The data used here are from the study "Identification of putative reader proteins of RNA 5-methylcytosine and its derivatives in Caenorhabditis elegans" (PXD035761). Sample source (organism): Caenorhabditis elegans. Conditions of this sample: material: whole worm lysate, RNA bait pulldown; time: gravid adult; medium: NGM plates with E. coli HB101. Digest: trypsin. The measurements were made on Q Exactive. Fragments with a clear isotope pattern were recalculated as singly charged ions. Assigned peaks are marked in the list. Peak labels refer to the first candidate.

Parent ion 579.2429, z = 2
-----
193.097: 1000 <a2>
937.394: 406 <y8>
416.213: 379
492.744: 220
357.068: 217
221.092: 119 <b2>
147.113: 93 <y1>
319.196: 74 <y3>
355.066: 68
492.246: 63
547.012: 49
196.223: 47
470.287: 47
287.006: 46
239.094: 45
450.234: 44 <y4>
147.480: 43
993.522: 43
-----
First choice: GYDDQEMTAK
Reliability: 0.90
Mods: none
Formula: C47H72N12O20S
Mass error: +0.5 ppm
Intensity explained: 58%
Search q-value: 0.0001
Protein's organism: Caenorhabditis elegans